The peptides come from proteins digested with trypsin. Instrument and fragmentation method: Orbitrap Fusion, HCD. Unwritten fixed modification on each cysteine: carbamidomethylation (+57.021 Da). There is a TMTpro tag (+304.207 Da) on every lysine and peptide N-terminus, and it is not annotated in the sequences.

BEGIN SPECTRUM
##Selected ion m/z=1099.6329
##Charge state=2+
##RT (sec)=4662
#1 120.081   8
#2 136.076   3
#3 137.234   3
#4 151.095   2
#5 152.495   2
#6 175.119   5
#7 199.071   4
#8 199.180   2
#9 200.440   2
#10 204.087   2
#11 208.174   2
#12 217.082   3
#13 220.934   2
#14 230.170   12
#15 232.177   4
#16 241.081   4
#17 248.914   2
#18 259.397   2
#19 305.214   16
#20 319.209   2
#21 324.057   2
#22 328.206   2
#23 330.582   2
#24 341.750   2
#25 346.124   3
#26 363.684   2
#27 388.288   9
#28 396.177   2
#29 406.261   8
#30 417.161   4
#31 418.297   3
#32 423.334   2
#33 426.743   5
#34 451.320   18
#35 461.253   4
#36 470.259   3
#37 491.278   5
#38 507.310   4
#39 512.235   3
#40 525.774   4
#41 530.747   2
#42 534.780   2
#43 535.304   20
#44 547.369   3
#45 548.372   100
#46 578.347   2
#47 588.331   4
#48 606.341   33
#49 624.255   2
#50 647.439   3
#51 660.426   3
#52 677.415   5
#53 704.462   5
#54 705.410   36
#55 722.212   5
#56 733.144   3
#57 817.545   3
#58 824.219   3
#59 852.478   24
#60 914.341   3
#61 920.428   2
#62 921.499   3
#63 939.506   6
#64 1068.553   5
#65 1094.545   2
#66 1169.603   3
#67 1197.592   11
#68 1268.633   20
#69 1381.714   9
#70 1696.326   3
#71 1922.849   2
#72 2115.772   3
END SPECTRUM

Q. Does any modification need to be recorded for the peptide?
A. No, there is none to report.

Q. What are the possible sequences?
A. TEAVFSEEALIGVPK - 99%

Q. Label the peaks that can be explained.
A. 451.32 is y1+; 548.37 is y2+; 647.44 is y3+; 704.46 is y4+; 817.55 is y5+; 406.26 is b1+; 535.30 is b2+; 606.34 is b3+; 705.41 is b4+; 852.48 is b5+; 939.51 is b6+; 1068.55 is b7+; 1197.59 is b8+; 1268.63 is b9+; 1381.71 is b10+; 588.33 is b3-H2O+; 921.50 is b6-H2O+; 507.31 is a2+; 578.35 is a3+; 677.42 is a4+; 1169.60 is a8+; 199.07 is int(SE-H2O); 217.08 is int(SE); 346.12 is int(SEE); 417.16 is int(SEEA); 120.08 is immonium F; 305.21 is intact tag

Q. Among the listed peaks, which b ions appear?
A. b1, b2, b3, b4, b5, b6, b7, b8, b9 and b10.

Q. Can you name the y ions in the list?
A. y1, y2, y3, y4 and y5.